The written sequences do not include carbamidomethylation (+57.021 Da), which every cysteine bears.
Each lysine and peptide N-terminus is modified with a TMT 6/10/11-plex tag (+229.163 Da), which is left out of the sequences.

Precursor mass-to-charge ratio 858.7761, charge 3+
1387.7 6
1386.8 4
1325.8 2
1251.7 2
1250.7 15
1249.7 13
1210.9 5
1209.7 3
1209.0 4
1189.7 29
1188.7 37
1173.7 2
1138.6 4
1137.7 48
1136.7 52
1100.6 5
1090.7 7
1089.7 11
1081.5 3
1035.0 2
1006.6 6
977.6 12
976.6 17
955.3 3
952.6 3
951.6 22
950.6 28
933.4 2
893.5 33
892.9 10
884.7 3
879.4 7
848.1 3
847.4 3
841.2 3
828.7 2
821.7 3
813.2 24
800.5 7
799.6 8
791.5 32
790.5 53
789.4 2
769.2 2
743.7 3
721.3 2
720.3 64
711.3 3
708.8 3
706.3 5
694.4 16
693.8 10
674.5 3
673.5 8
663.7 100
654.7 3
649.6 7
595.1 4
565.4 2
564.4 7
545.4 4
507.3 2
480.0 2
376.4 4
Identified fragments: y1 at 376.4, y2 at 507.3, y3 at 564.4, y5 at 790.5, y6 at 950.6, y7 at 1136.7, y8 at 1249.7, y9 at 1386.8, y9 2+ at 693.8, y10 2+ at 743.7, b5 at 673.5, b8 at 976.6, b9 at 1089.7, b9 2+ at 545.4, b10 at 1188.7, b11 at 1325.8, b11 2+ at 663.7, b12 2+ at 720.3, b13 2+ at 813.2, b14 2+ at 892.9, y3 13C at 565.4, b5 13C at 674.5, y5 13C at 791.5, b8 13C at 977.6, b9 13C at 1090.7, b10 13C at 1189.7
Peptide: AIGSDTSDIVHIWCPEGMK (99%)
Molecular formula: C107[13C]8H182N26[15N]2O34S2; Cleavages seen: 11 of 18; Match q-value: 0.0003; Source protein: Centromere protein U (CENPU, Q71F23)

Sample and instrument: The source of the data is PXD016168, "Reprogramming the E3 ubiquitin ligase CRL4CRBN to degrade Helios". The sample was taken from Homo sapiens. Protein digestion was performed with trypsin. The measurements used Orbitrap Fusion Lumos as the mass spectrometer and CID for fragmentation. MS2 resolution: low (0.5 m/z tolerance).